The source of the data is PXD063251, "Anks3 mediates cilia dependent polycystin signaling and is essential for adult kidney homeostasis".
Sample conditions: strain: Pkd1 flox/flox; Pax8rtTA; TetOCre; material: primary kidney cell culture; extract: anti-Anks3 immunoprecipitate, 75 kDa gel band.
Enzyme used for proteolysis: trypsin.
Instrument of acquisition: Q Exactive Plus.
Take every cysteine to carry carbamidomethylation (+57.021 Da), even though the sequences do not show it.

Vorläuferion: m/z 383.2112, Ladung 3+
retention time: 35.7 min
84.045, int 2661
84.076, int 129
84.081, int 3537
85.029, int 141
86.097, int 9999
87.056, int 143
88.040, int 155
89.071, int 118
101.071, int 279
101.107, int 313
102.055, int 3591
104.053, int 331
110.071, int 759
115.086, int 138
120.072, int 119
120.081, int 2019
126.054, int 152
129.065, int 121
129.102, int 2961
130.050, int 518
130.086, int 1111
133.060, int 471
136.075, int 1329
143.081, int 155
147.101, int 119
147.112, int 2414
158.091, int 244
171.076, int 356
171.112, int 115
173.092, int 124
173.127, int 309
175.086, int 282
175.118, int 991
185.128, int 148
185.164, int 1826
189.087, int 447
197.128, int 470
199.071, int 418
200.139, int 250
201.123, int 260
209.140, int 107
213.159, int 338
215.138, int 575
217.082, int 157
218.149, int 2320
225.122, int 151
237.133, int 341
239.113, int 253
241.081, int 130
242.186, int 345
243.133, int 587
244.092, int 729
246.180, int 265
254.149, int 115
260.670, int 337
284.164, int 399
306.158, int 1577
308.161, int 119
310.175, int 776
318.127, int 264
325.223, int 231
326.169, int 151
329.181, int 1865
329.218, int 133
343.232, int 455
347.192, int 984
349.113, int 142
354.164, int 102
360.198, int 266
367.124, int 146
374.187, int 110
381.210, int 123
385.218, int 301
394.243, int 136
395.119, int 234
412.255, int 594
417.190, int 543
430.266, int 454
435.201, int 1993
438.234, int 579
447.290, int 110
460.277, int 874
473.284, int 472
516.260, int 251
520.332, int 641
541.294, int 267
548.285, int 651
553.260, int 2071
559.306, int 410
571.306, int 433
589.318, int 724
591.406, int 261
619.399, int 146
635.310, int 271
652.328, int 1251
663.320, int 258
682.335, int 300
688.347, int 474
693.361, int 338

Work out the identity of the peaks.
84.045 is immonium E-H2O; 84.081 is immonium K-NH3; 86.097 is immonium L/I; 101.107 is a1; 102.055 is immonium E; 129.102 is y1-H2O; 130.086 is y1-NH3; 147.112 is y1; 200.139 is y2-H2O; 201.123 is y2-NH3; 218.149 is y2; 242.186 is b2; 318.127 is internal TSE; 325.223 is b3-H2O; 329.181 is y3-H2O; 343.232 is b3; 347.192 is y3; 412.255 is b4-H2O; 430.266 is b4; 460.277 is y4; 541.294 is b5-H2O; 559.306 is b5; 571.306 is y5-H2O; 589.318 is y5; 688.347 is b6

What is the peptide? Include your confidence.
#1 KLTSEEIEAK (confidence 99%)

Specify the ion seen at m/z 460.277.
m/z: 460.277 | Ion: y4 | Description: the last 4 residues (IEAK), charge 1+